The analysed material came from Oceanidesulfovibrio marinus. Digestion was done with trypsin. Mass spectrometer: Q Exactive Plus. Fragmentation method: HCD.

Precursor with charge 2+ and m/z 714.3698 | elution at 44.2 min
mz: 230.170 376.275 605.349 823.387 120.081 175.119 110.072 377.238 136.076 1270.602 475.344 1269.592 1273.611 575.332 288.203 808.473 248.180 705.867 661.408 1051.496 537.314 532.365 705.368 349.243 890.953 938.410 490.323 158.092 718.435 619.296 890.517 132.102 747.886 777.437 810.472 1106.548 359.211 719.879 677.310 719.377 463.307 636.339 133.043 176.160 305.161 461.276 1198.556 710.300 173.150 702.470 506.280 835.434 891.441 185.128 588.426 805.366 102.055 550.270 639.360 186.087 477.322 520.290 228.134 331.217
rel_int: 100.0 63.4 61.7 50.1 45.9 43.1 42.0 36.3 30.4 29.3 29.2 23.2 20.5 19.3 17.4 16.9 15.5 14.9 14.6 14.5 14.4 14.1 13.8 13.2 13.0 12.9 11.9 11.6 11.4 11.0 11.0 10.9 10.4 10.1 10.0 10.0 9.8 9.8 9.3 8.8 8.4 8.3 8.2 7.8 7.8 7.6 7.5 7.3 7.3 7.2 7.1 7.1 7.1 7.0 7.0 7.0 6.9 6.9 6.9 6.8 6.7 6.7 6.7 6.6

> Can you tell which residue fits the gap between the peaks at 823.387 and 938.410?
For a gap of 115.023, the match is aspartate (D), with residue mass 115.027.

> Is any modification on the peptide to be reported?
Yes, report a TMT 6/10/11-plex tag on the N-terminus and carbamidomethylation on C5.

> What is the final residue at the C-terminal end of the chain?
Arginine [R].

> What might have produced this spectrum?
[TMT6plex]-FLDIC[Carbamidomethyl]GGNFR (confident)

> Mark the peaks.
tag ion (230.170), b3+ (605.349), y7+ (823.387), imm F (120.081), y1+ (175.119), b1+ (377.238), precursor-H2O++ M+1 (705.867), y9+ (1051.496), precursor-H2O++ (705.368), a1+ (349.243), y8+ (938.410), b2+ (490.323), y1-NH3+ (158.092), b4+ (718.435), b8+ (1106.548), imm C(cam) (133.043), y2-NH3+ (305.161), y6+ (710.300), y5+ (550.270)